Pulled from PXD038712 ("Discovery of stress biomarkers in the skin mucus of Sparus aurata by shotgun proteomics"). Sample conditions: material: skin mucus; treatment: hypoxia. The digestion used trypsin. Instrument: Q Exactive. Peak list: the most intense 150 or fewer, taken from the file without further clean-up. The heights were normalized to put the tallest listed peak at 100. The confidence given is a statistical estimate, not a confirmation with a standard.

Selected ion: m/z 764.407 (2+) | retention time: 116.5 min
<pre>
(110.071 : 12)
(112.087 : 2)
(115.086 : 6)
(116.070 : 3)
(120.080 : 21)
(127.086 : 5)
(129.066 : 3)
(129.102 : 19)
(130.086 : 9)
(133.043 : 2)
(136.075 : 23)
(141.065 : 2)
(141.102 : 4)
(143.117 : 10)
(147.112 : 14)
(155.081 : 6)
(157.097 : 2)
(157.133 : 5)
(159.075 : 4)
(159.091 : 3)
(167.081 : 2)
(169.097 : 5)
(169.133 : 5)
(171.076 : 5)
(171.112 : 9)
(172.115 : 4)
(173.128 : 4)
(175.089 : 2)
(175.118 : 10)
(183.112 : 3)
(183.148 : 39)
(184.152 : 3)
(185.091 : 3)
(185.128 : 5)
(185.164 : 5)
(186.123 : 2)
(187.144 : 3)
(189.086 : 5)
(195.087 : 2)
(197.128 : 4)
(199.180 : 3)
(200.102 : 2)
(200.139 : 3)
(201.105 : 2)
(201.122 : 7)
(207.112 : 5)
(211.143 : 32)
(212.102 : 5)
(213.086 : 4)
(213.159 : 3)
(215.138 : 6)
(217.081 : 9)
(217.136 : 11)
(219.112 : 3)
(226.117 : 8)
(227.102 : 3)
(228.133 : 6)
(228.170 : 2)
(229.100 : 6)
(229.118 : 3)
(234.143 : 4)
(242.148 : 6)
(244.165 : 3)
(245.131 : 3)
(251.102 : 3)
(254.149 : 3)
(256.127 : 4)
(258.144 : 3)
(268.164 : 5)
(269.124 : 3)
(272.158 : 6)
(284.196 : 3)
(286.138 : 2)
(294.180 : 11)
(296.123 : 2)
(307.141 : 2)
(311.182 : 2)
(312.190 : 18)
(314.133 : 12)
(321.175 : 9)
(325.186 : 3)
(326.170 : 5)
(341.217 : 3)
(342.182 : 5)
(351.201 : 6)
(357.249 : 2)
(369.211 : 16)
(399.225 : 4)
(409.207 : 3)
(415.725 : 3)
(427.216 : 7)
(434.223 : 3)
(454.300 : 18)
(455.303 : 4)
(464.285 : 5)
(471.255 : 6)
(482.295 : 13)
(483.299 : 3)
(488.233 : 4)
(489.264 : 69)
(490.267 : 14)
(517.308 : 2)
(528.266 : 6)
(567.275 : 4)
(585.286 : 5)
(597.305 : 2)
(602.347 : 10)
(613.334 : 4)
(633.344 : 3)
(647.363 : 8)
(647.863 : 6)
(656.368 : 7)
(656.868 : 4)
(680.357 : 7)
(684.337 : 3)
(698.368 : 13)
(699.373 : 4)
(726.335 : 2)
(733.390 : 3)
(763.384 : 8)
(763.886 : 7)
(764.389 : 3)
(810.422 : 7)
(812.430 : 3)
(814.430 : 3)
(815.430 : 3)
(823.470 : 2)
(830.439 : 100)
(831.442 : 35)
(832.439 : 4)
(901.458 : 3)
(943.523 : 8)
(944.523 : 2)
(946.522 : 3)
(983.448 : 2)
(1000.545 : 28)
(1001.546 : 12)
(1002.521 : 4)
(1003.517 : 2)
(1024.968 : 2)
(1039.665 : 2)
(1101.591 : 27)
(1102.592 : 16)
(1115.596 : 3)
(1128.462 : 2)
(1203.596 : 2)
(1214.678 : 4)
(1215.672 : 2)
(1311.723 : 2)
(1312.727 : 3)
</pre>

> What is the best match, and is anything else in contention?
TDPLTGLPMLPASSK
Assignment confidence: secure

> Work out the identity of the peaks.
mz,ion
147.112,y1
234.143,y2
321.175,y3
489.264,y5
602.347,y6
733.390,y7
830.439,y8
415.725,y8^2+
943.523,y9
1000.545,y10
1101.591,y11
1214.678,y12
1311.723,y13
656.368,y13^2+
217.081,b2
314.133,b3
427.216,b4
528.266,b5
585.286,b6
698.368,b7
129.102,y1-18
130.086,y1-17
471.255,y5-18
812.430,y8-18
647.363,y13-18^2+
296.123,b3-18
409.207,b4-18
567.275,b6-18
680.357,b7-18
189.086,a2
286.138,a3
141.065,internal-TG-18
141.102,internal-PA-28
143.117,internal-GL-28
159.075,internal-TG
169.097,internal-PA
171.112,internal-GL
183.148,internal-PL-28
185.091,internal-DP-28
187.144,internal-LT-28
197.128,internal-LT-18
201.105,internal-PM-28
211.143,internal-PL
213.086,internal-DP
215.138,internal-LT
217.136,internal-ML-28
229.100,internal-PM
245.131,internal-ML
254.149,internal-LTG-18
256.127,internal-PAS
268.164,internal-GLP
272.158,internal-LTG
294.180,internal-PLT-18
312.190,internal-PLT
326.170,internal-DPL
342.182,internal-LPM
369.211,internal-PLTG
482.295,internal-PLTGL
597.305,internal-PMLPAS
184.152,internal-PL-28 13C
483.299,internal-PLTGL 13C
490.267,y5 13C
647.863,y13-18^2+ 13C
656.868,y13^2+ 13C
699.373,b7 13C
831.442,y8 13C
832.439,y8 13C2
944.523,y9 13C
1001.546,y10 13C
1102.592,y11 13C
1215.672,y12 13C
1312.727,y13 13C

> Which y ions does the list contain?
y1, y2, y3, y5, y6, y7, y8, y9, y10, y11, y12 and y13.

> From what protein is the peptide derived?
Envoplakin a (evpla, A0A671YGU6), residues 1961 to 1975.

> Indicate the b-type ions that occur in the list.
b2, b3, b4, b5, b6 and b7.

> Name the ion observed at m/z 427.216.
That peak, m/z 427.216, is b4: the first 4 residues (TDPL), charge 1+.